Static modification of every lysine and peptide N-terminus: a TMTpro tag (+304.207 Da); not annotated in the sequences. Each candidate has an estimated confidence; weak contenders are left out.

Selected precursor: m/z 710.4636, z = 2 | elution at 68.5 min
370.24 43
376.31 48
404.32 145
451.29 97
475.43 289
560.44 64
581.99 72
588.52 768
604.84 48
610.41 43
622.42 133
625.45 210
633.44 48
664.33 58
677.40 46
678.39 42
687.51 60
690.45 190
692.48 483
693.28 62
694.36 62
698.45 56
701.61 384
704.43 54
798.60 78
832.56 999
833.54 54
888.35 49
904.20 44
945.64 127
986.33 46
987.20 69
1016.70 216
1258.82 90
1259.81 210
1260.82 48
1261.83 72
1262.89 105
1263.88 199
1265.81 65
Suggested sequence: VAIPIGNK, 0.95
Modified residues: only the fixed ones
Elemental formula: C53[13C]14H116N12[15N]4O16
Calculated mass: 1418.9106 Da
Matched intensity: 57%
Bond coverage: 5 of 7
Residues the ladder does not order: P4-I5, G6-N7
Annotation:
376.31 → a1
404.32 → b1
451.29 → y1
475.43 → b2
560.44 → a3
588.52 → b3
622.42 → y3
701.61 → precursor-H2O^2+
798.60 → b5
832.56 → y5
833.54 → y5 13C
945.64 → y6
1016.70 → y7

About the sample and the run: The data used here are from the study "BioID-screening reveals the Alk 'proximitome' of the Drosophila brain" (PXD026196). The sample derives from Drosophila melanogaster. Conditions of this sample: material: larval brain; extract: streptavidin pull-down of biotinylated proteins. The proteins had been digested by trypsin. Run on Orbitrap Fusion Lumos, fragmented with CID. Fragment m/z values are accurate only to about 0.5.